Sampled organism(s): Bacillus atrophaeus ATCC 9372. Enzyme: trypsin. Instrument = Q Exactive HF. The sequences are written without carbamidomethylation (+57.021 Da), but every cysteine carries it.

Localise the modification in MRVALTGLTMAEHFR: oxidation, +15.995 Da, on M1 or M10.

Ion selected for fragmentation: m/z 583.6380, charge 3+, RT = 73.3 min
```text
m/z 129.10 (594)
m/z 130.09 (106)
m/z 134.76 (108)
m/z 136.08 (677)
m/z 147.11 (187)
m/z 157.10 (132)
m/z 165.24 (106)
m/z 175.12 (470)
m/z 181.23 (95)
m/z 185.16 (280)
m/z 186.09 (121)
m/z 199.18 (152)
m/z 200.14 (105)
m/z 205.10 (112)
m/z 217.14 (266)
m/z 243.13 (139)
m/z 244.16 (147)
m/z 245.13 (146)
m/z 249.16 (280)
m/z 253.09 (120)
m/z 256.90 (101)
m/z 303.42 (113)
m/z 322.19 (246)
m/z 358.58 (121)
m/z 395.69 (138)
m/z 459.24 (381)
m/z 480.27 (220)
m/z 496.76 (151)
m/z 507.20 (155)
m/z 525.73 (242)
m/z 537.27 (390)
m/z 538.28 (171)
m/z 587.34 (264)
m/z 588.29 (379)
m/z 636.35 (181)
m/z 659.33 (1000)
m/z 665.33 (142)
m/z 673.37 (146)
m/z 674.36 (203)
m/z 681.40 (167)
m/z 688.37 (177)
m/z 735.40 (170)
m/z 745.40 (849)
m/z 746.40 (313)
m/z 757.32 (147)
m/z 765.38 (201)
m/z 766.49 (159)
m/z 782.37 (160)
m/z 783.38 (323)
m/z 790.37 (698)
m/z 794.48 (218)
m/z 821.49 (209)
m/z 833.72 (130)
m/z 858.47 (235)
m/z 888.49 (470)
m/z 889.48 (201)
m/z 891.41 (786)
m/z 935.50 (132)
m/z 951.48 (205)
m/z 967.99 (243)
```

The peptide is M[+15.9949]RVALTGLTMAEHFR, with the modification on M1. The fragment evidence, b7 at 745.40, y6 at 790.37 and y7 at 891.41, agrees with M1 but not with M10.

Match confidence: 0.99
Peak annotations: y1 = 175.12 | y2 = 322.19 | y6 2+ = 395.69 | y3 = 459.24 | b9 2+ = 480.27 | b10-NH3 2+ = 537.27 | b5 = 587.34 | y4 = 588.29 | y5 = 659.33 | y12-NH3 2+ = 665.33 | b7-CH4SO = 681.40 | b6 = 688.37 | b7 = 745.40 | y6 = 790.37 | b8-CH4SO = 794.48 | b8 = 858.47 | y7 = 891.41